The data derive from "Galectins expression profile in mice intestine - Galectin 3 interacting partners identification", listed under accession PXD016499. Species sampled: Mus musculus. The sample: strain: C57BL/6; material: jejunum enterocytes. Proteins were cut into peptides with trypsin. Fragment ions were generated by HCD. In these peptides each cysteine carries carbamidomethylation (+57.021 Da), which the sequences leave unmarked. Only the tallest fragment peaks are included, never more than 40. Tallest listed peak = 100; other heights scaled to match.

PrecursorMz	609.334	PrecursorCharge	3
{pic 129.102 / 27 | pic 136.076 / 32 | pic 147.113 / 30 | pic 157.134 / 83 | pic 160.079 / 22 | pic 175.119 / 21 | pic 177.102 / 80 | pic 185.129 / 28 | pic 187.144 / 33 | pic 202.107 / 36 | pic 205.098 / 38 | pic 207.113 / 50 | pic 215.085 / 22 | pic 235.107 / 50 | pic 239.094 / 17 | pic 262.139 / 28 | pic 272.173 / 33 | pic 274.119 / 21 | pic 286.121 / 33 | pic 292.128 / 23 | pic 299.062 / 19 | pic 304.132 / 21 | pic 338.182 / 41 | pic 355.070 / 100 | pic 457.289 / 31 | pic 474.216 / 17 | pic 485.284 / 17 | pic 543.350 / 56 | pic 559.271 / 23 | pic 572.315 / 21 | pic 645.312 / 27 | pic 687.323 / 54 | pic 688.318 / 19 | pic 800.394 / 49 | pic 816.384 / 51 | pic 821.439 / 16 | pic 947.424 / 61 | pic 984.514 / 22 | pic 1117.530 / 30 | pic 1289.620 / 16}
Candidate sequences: {"AIPTHLNYEMLPVTVK": "60%"}
Precursor neutral mass: 1824.980 Da
Ions assigned:
mz,ion
147.113,y1
543.350,y5
821.439,y14(2+)
185.129,b2
129.102,y1-H2O
157.134,a2
136.076,imm Y